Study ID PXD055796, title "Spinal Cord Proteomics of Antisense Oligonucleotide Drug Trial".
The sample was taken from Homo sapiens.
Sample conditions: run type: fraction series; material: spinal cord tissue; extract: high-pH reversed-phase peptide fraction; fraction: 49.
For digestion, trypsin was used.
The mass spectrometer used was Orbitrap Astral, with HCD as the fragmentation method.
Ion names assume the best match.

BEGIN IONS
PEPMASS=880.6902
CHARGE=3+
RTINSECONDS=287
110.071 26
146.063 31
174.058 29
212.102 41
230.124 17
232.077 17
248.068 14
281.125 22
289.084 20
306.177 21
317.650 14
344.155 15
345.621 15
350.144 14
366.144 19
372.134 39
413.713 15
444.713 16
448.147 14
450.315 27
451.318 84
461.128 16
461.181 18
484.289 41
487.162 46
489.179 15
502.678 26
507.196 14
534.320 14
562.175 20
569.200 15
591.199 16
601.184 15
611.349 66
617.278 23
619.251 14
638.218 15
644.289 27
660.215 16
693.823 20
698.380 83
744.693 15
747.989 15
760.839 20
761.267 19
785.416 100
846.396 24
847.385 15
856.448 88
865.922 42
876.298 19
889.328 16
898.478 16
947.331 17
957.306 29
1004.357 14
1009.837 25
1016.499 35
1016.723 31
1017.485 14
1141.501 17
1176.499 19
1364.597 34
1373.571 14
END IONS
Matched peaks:
451.318	y1 +K(tmtpro)
611.349	y2 +C(cam)
306.177	y2(2+)
698.380	y3 +S
785.416	y4 +S
856.448	y5 +A
1016.499	y6 +C(cam)
1364.597	y9 +SC(cam)T
760.839	y11(2+) +GV
1176.499	y19(2+)
174.058	b1 +(ac)-M
289.084	b2 +D
660.215	b5 +PNC(cam)
146.063	a1
372.134	internal PNC(cam)
487.162	internal DPNC(cam)
Peptide matches: {"(ac)-MDPNC(cam)SC(cam)AAAGVSC(cam)TC(cam)ASSC(cam)K(tmtpro)": "almost certain"}
Elemental formula: C94[13C]7H167N29[15N]2O39S6
Monoisotopic mass: 2639.0537 Da
Precursor mass error: -1.9 ppm
Explained intensity: 44%
Bond coverage: 11 of 20
Protein match: Metallothionein-1G (MT1G, P13640)
Location: 1-21
Residues the ladder does not order: P3-C5, S6-A10, G11-V12, S13-T15